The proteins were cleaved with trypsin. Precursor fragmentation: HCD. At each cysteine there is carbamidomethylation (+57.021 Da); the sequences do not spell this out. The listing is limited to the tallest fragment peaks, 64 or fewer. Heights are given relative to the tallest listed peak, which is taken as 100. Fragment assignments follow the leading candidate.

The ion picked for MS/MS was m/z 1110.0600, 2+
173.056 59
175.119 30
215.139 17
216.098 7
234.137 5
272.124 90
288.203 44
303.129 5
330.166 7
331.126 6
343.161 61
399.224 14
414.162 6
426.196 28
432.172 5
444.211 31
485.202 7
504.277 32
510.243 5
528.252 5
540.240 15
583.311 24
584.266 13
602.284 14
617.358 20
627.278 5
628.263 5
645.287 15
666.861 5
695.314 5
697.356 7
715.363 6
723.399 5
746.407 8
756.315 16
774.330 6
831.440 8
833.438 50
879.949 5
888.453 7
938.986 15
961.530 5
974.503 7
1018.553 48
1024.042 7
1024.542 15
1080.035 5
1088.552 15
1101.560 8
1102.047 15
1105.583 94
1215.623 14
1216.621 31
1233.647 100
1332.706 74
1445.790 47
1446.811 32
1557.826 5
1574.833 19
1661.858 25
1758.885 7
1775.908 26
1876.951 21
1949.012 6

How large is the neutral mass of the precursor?
Taking the proton mass 1.00728 off the m/z and then multiplying by 2 gives 2218.105 Da.

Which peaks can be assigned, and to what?
1233.647 y11; 1105.583 y10; 272.124 b2; 1332.706 y12; 343.161 b3; 173.056 b1; 833.438 y7; 1018.553 y9; 1445.790 y13; 288.203 y2; 504.277 y4; 1216.621 y11-17; 444.211 b4; 175.119 y1; 426.196 b4-18; 1775.908 y16; 1661.858 y15; 1876.951 y17; 617.358 y5; 1574.833 y14; 756.315 b7-18; 540.240 b5-18; 645.287 b6; 1088.552 y10-17; 938.986 y17(2+); 1024.542 y19(2+) isotope; 1215.623 y11-18; 746.407 y6; 1101.560 p-17(2+); 831.440 y15(2+); 216.098 int(TN); 1024.042 y19(2+); 330.166 int(SEL); 974.503 y18(2+); 1758.885 y16-17; 888.453 y16(2+); 774.330 b7; 331.126 int(NSE); 961.530 y8; 1557.826 y14-17; 303.129 int(TNS); 628.263 b6-17; 879.949 y16-17(2+); 432.172 int(TNSE); 723.399 y13(2+); 627.278 b6-18; 666.861 y12(2+)

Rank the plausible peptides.
[+43.0058]-EVATNSELVQSGKSEISELR
Probability correct: 99%
Next best: n/a

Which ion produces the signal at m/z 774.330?
That's b7 at m/z 774.330, in other words the first 7 residues (EVATNSE), charge 1+.

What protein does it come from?
Keratin, type I cytoskeletal 14 (KRT14, P02533), residues 316 to 335 (other genes whose proteins hold it: 1).

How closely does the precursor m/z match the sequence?
Taking 1110.0611 as the calculated m/z, the error equals -1.0 ppm.

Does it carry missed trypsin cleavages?
The enzyme failed to cut after K13, giving a count of 1.